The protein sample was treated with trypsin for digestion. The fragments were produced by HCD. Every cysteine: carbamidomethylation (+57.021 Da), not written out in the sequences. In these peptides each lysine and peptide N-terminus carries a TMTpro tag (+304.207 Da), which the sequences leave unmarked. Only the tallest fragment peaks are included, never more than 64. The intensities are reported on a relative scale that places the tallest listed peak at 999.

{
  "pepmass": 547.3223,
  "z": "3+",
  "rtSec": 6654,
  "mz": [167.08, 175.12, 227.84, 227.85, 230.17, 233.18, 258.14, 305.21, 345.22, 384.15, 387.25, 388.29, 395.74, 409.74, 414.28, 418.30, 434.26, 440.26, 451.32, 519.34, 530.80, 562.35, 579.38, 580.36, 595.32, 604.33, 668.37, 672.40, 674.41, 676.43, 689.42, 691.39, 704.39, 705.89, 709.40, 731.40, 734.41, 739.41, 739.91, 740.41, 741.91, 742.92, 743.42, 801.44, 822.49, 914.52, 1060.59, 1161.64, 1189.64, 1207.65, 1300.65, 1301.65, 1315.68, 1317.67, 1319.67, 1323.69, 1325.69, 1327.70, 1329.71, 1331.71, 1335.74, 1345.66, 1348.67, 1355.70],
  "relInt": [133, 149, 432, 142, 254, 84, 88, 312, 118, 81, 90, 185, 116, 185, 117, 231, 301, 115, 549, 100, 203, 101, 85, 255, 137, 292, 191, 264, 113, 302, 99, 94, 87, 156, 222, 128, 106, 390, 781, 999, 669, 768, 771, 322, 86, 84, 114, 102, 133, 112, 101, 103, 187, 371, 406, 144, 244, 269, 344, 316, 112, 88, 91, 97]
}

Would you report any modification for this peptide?
No, none.

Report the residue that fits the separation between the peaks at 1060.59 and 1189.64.
Between the peaks lies a gap of 129.05, matching glutamate (E), for which the residue mass is 129.04.

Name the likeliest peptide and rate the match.
1. LRDEIEEK, 99%

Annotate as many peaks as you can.
tag ion at 305.21, b3++ at 345.22, b4++ at 409.74, b1 at 418.30, y1 at 451.32, b6++ at 530.80, y2-H2O at 562.35, y2 at 580.36, b7++ at 595.32, b3-NH3 at 672.40, b3 at 689.42, y3-H2O at 691.39, y3 at 709.40, b4-NH3 at 801.44, y4 at 822.49, b5-NH3 at 914.52, b6 at 1060.59, a7 at 1161.64, b7 at 1189.64

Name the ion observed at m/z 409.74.
The peak at m/z 409.74 belongs to b4++, i.e. the first 4 residues (LRDE), charge 2+.